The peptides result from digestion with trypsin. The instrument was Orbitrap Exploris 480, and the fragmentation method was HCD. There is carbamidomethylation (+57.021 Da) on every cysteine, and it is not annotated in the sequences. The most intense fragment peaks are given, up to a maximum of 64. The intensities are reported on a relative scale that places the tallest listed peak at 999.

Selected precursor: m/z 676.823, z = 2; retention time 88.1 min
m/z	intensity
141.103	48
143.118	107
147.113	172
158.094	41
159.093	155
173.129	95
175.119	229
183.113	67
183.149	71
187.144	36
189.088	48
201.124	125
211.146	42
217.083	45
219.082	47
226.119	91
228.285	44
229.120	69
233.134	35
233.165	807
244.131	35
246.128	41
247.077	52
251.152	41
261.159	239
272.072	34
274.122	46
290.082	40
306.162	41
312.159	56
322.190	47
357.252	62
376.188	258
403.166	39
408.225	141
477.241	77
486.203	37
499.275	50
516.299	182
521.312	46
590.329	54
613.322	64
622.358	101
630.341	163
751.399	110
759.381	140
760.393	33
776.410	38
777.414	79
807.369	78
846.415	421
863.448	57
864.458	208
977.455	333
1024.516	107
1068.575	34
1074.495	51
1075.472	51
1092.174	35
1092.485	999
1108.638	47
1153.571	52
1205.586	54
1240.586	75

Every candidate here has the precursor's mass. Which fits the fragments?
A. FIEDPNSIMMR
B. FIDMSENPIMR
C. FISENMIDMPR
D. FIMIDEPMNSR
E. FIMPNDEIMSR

Candidate B, FIDMSENPIMR.

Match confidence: secure
Annotated peaks:
1092.485: y9
233.165: a2
846.415: y7
977.455: y8
376.188: b3
261.159: b2
175.119: y1
516.299: y4
630.341: y5
759.381: y6
201.124: internal ID-CO
183.149: internal PI-CO
229.120: internal ID
613.322: y5-NH3
247.077: internal DM
499.275: y4-NH3
189.088: internal SE-CO
219.082: internal MS
217.083: internal SE
211.146: internal PI
306.162: y2
158.094: y1-NH3